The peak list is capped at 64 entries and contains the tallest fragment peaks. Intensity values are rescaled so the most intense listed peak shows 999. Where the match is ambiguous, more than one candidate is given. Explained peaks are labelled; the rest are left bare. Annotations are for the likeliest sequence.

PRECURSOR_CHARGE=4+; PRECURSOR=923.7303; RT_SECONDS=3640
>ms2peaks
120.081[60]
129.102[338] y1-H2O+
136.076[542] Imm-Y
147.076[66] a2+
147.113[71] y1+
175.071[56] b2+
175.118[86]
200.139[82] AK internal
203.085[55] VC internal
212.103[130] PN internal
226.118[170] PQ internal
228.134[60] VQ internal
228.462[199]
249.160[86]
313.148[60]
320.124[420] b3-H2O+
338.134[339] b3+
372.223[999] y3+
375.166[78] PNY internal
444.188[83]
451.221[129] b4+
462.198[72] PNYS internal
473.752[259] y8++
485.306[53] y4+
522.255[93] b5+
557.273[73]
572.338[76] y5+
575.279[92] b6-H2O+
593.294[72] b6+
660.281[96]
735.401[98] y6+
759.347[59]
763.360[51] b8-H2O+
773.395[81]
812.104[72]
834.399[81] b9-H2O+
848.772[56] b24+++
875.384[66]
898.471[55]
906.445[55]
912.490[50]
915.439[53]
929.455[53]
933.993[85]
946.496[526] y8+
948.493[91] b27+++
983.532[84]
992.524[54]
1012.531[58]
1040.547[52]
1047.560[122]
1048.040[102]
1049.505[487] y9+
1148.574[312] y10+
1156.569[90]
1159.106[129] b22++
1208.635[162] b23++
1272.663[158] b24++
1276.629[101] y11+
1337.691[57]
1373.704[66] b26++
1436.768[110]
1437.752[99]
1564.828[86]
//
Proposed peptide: SSYIAASTAKPPKEILKEADTDVQVCPNYSIPQK, high, 90%
Modified residues: none; Matched intensity: 74%; Cleavages seen: 16 of 33; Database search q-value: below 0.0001; From protein: tRNA (guanine(27)-N(2))-dimethyltransferase (TRMT1L, Q7Z2T5); Observed mass: 3690.892 Da; Stretches of unproven order: S7-D22, P32-Q33

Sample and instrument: The sample comes from Homo sapiens. Sample details: strain: HEK-293T; material: nuclear extract; extract: mNeonGreen-Trap immunoprecipitation. Cleaved with trypsin. Instrument and fragmentation method: Orbitrap Exploris 480, HCD.